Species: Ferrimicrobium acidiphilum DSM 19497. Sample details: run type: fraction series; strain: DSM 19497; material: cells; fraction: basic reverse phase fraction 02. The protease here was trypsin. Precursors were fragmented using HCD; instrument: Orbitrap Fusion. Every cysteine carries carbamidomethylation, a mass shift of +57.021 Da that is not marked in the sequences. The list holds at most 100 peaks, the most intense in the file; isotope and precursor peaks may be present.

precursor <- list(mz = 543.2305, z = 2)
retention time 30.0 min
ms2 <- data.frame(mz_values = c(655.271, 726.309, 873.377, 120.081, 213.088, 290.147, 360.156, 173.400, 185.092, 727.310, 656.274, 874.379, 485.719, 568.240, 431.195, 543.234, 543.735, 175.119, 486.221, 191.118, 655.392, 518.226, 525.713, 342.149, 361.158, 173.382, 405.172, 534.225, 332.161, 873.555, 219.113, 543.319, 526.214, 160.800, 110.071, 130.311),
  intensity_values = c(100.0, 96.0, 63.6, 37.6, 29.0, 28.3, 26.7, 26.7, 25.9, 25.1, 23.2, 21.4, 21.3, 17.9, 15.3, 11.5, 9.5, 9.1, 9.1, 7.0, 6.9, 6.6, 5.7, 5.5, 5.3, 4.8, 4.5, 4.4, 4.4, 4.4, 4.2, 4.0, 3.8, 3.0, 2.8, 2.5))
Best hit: DPFASYDDR (near certain, 99%)
Intensity explained: 90%
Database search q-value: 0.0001
Protein match: Pup--protein ligase (pafA, A0A0D8FXC5)
Location: 441-449
Organism: Ferrimicrobium acidiphilum
Precursor neutral mass: 1084.446 Da
Stretches of unproven order: none
What each peak is:
m/z 175.119: y1
m/z 290.147: y2
m/z 405.172: y3
m/z 568.240: y4
m/z 655.271: y5
m/z 726.309: y6
m/z 873.377: y7
m/z 485.719: y8 2+
m/z 213.088: b2
m/z 360.156: b3
m/z 431.195: b4
m/z 518.226: b5
m/z 342.149: b3-H2O
m/z 185.092: a2
m/z 332.161: a3
m/z 534.225: precursor-H2O 2+
m/z 543.234: precursor 2+
m/z 191.118: internal FA-CO
m/z 219.113: internal FA
m/z 120.081: Imm-F
m/z 361.158: b3 isotope
m/z 486.221: y8 2+ isotope
m/z 543.735: precursor 2+ isotope
m/z 656.274: y5 isotope
m/z 727.310: y6 isotope
m/z 874.379: y7 isotope